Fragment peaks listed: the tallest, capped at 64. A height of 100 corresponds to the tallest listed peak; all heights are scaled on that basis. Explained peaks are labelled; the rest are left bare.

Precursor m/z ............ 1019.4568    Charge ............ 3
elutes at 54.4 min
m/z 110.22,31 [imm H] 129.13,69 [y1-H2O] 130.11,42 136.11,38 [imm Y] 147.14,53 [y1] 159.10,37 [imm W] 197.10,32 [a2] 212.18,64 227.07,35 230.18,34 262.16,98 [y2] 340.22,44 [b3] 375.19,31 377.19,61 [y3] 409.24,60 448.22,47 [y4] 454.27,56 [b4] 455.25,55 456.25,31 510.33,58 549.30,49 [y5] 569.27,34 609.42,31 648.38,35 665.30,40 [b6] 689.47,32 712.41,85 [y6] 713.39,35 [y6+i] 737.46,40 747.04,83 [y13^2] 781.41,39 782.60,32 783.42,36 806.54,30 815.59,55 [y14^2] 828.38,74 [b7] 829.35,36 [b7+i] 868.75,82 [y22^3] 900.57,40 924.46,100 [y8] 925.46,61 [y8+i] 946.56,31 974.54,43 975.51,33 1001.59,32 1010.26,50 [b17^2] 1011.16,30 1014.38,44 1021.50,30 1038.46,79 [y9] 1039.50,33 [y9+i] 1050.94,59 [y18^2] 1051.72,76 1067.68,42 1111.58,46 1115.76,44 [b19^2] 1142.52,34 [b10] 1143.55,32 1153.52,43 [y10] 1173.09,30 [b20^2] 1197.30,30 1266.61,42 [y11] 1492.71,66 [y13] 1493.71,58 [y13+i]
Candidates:
1. [Gln->pyro-Glu]-QIDNPNYKGEWVHPEIDNPDYTADDK (prob. 0.99)
Error: +0.5 ppm | Backbone bonds with an ion: 19 of 25 | Species: Exaiptasia diaphana | Observed mass: 3055.349 Da | Order taken from the database: Q1-D3, P5-N6, G9-E10, W11-V12, P14-E15

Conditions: Sample species: Exaiptasia diaphana. The sample: material: host tissue fraction (symbionts removed). The protein sample was treated with trypsin for digestion. Data were collected with HCD fragmentation on Orbitrap Fusion Lumos. Low-resolution MS/MS; allow 0.5 m/z on fragment masses.